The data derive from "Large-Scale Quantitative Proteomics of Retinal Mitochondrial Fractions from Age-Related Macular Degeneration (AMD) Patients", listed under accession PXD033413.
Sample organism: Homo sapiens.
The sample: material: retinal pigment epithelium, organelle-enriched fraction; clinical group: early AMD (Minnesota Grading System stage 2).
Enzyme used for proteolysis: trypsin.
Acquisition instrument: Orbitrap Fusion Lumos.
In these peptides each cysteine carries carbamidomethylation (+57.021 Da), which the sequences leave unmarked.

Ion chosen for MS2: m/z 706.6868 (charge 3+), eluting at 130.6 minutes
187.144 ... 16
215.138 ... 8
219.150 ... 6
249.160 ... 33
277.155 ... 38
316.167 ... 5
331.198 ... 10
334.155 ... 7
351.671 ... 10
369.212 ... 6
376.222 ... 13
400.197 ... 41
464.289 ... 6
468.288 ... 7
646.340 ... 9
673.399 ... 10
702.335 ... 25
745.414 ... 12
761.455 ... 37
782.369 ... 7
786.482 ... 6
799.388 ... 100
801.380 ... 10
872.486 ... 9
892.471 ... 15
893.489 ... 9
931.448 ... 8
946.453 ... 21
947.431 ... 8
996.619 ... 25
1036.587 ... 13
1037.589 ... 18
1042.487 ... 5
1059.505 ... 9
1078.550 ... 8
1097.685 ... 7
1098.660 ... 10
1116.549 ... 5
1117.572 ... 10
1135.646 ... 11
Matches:
* TLMSAEANLAGLFPPNGMQR	probable
Mods: none | Calculated mass: 2117.0398 Da | Error: -0.6 ppm | Cleavages seen: 7 of 19 | From protein: Lysosomal acid phosphatase (ACP2, P11117) | Position in protein: 110-129 | Organism: Homo sapiens | Measured neutral mass: 2117.039 Da | Residues whose order the peaks leave open: T1-L2, M3-L9, P15-R20
Labelled peaks: 187.144 is a2+; 215.138 is b2+; 351.671 is y6++; 400.197 is y7++; 702.335 is y6+; 782.369 is y7-NH3+; 799.388 is y7+; 931.448 is b9+; 946.453 is y8+; 1042.487 is b11-NH3+; 1059.505 is b11+; 1116.549 is y10+